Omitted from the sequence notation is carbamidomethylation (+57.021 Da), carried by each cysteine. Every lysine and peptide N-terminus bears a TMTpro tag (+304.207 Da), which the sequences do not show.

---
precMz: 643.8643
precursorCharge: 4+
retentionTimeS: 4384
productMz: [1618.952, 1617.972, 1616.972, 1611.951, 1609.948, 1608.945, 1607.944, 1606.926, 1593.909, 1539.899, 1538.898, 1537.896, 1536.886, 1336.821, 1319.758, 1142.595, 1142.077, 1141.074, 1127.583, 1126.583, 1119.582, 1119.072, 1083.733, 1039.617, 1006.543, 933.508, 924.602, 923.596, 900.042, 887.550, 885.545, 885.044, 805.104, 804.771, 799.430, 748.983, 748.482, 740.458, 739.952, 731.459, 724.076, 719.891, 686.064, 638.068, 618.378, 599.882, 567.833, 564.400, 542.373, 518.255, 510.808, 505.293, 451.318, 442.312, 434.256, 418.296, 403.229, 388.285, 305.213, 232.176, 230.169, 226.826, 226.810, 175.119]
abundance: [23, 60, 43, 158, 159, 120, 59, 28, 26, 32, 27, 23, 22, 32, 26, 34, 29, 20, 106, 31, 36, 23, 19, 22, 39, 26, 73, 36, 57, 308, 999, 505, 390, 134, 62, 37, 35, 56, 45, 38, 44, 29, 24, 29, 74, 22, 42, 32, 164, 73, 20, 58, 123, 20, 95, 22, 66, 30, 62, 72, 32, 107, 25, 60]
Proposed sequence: ILGRFENPYLKDDVER [very likely]
Modifications: only the fixed ones
Formula: C104[13C]14H188N26[15N]4O33
Calculated mass: 2571.4306 Da
Intensity explained: 8%
Bonds covered: 6 of 15
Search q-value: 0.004
Order taken from the database: L2-E6, P8-D12, V14-E15
Labelled peaks: 175.119 (y(1)) | 305.213 (whole tag) | 403.229 (y(3)) | 418.296 (b(1)) | 510.808 (b(6)²⁺) | 518.255 (y(4)) | 567.833 (b(7)²⁺) | 719.891 (y(9)²⁺) | 724.076 (b(13)³⁺)

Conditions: The proteins underwent trypsin digestion. Source instrument: Orbitrap Fusion Lumos.